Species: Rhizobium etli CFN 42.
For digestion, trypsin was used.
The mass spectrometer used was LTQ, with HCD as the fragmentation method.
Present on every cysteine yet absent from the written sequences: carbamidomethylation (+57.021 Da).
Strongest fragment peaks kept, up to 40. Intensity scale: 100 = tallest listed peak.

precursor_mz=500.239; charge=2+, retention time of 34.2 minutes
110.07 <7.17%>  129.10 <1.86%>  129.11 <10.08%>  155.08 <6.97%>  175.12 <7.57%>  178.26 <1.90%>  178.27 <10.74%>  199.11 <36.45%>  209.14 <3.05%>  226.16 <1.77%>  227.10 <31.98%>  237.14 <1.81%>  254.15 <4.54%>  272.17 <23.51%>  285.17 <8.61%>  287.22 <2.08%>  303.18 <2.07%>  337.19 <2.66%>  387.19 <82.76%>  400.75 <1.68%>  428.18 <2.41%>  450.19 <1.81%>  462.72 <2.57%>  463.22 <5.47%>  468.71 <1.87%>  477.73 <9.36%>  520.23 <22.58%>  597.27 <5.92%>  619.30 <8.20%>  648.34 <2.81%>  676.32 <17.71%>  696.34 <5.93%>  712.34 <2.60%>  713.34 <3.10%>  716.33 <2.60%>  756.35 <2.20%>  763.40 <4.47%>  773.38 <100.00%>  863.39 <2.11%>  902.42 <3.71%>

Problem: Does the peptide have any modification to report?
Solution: Modifications to report: none.

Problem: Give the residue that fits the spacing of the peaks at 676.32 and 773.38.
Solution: Peak-to-peak difference 97.06; matches proline (P), residue mass 97.05.

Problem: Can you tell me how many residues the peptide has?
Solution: The peptide has 10 residues.

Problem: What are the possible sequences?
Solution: PEPGVGCAGR - confident

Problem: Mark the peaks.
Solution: 773.38 = y8, 387.19 = y8^2+, 199.11 = a2, 227.10 = b2, 520.23 = y5, 676.32 = y7, 619.30 = y6, 175.12 = y1, 155.08 = int. PG, 254.15 = int. PGV, 902.42 = y9, 756.35 = y8-NH3, 303.18 = y3

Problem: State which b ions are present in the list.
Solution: b2.

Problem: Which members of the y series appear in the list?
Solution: y1, y3, y5, y6, y7, y8 and y9.

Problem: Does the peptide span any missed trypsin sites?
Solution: Count: 0.

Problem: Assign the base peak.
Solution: m/z 773.38 represents y8, namely the last 8 residues (PGVGCAGR), charge 1+.